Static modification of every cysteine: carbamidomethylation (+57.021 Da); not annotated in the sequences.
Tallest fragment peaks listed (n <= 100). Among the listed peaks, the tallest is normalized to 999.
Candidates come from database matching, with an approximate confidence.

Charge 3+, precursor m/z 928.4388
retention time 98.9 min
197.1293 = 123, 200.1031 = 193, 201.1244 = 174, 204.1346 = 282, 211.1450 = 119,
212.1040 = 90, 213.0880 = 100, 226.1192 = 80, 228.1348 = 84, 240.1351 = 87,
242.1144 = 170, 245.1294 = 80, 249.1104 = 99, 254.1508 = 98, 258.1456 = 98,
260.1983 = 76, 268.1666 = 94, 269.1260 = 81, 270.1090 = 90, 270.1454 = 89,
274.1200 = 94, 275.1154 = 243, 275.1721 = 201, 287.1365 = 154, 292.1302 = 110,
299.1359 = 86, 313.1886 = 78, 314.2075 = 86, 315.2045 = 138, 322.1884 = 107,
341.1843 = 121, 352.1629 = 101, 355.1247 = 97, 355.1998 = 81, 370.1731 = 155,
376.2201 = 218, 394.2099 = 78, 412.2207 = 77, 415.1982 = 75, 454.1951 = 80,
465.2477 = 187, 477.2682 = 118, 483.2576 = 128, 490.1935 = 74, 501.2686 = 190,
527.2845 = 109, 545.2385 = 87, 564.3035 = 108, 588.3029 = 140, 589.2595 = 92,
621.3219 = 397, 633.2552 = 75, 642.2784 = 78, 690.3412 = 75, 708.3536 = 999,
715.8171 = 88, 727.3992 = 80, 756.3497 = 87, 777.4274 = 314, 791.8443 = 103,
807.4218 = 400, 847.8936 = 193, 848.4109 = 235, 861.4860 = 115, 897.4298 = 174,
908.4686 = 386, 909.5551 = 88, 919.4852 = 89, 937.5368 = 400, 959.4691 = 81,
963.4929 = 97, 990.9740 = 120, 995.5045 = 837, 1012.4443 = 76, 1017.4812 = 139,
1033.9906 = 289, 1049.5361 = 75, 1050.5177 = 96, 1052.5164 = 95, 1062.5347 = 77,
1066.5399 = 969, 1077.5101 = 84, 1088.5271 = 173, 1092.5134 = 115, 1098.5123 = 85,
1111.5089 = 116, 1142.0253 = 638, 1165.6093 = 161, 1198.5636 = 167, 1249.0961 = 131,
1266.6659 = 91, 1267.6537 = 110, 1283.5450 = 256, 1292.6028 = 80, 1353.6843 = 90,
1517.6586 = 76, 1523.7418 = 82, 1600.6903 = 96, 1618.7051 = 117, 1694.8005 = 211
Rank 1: GAASTLSESWVGDFSTVASTVSGSTTAGK plus a sodium ion in place of a proton (+21.982 Da), site not determined (prob. 0.90)
Protein: Maintenance of Photosystem II under High light 2 C-terminal domain-containing protein (CHLRE_06g256250v5, A8HY43)
Residues: 121-149
Measured neutral mass: 2782.295 Da
Fragment matches: 200.1031 [b3+], 201.1244 [int(LS)], 204.1346 [y2+], 258.1456 [y3-NH3+], 269.1260 [b4-H2O+], 274.1200 [int(SW)], 275.1721 [y3+], 287.1365 [b4+], 370.1731 [b5-H2O+], 376.2201 [y4+], 477.2682 [y5+], 483.2576 [b6-H2O+], 490.1935 [int(SESW)], 501.2686 [b6+], 564.3035 [y6+], 588.3029 [b7+], 621.3219 [y7+], 690.3412 [y8-H2O+], 708.3536 [y8+], 807.4218 [y9+], 847.8936 [y18++], 897.4298 [y19++], 908.4686 [y10+], 995.5045 [y11+], 1033.9906 [y21++], 1066.5399 [y12+], 1098.5123 [y22++], 1142.0253 [y23++], 1165.6093 [y13+], 1198.5636 [y24++], 1249.0961 [y25++], 1266.6659 [y14+], 1283.5450 [b13+], 1292.6028 [y26++], 1353.6843 [y15+], 1517.6586 [b15+], 1600.6903 [b16-H2O+], 1618.7051 [b16+], 1694.8005 [y18+]

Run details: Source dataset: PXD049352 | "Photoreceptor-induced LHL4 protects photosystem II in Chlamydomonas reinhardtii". Biological source: Chlamydomonas reinhardtii. The protease here was trypsin. Recorded on Orbitrap Exploris 480.